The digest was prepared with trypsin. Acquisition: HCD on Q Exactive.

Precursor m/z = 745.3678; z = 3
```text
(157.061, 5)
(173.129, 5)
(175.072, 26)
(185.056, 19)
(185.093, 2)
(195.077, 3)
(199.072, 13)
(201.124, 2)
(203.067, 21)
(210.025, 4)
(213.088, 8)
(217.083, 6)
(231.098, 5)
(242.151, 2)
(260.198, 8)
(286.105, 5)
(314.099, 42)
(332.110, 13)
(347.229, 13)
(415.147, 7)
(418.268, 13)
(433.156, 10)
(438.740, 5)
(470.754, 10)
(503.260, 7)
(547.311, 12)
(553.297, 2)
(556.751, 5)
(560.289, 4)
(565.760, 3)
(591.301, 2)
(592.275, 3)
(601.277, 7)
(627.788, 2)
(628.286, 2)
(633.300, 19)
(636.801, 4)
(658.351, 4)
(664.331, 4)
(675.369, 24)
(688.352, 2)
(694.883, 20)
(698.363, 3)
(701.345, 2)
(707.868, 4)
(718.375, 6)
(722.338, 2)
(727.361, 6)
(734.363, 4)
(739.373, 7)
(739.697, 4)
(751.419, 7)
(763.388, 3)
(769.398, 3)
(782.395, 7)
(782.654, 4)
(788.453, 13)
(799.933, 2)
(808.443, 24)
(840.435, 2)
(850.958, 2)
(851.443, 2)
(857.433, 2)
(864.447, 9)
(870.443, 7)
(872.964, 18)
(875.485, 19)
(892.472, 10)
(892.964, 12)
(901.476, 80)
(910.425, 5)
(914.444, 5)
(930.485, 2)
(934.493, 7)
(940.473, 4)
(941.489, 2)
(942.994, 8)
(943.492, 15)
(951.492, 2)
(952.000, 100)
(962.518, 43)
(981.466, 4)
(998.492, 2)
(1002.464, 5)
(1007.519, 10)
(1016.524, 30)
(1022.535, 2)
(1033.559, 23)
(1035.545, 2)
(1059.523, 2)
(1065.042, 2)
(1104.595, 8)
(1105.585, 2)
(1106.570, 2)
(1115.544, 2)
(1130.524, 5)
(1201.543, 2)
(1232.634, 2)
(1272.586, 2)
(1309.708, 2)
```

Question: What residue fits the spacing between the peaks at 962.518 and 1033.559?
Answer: The gap comes to 71.041. The residue that fits is alanine (A), residue mass 71.037.

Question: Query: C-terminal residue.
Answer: Lysine [K].

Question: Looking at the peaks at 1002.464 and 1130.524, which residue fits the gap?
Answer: That is a gap of 128.060, so it matches glutamine (Q) (residue mass 128.059).

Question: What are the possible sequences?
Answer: DSETGENIRQAASSLQQ[Deamidated]ASLK
Probability correct: 98%

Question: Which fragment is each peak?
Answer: 175.072 -> a_2, 185.056 -> b_2-18, 199.072 -> internal-SE-18, 201.124 -> y_4-17^2, 203.067 -> b_2, 213.088 -> internal-ET-18, 217.083 -> internal-SE, 231.098 -> internal-ET, 242.151 -> internal-LQ, 260.198 -> y_2, 314.099 -> b_3-18, 332.110 -> b_3, 347.229 -> y_3, 415.147 -> b_4-18, 418.268 -> y_4, 433.156 -> b_4, 547.311 -> y_5, 556.751 -> b_10-18^2, 565.760 -> b_10^2, 592.275 -> b_11-18^2, 601.277 -> b_11^2, 627.788 -> b_12-18^2, 628.286 -> b_12-17^2, 636.801 -> b_12^2, 658.351 -> y_6-17, 675.369 -> y_6, 694.883 -> y_13^2, 739.373 -> parent-18^3, 739.697 -> parent-17^3, 751.419 -> y_14^2, 788.453 -> y_7, 799.933 -> y_15-17^2, 808.443 -> y_15^2, 864.447 -> y_16-17^2, 872.964 -> y_16^2, 875.485 -> y_8, 892.472 -> y_17-18^2, 892.964 -> y_17-17^2, 901.476 -> y_17^2, 942.994 -> y_18-18^2, 943.492 -> y_18-17^2, 952.000 -> y_18^2, 962.518 -> y_9, 1002.464 -> b_9, 1007.519 -> y_19-18^2, 1016.524 -> y_19^2, 1033.559 -> y_10, 1104.595 -> y_11, 1130.524 -> b_10, 1201.543 -> b_11, 1272.586 -> b_12

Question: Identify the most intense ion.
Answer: m/z 952.000 is assigned as y_18^2, that is, the last 18 residues (TGENIRQAASSLQQASLK), charge 2+.

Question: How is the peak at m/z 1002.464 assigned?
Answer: Peak m/z 1002.464 -> b_9: the first 9 residues (DSETGENIR), charge 1+.

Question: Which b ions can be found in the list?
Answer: b2, b3, b4, b9, b10, b11 and b12.

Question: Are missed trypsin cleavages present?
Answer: 1; cleavage was missed after R9.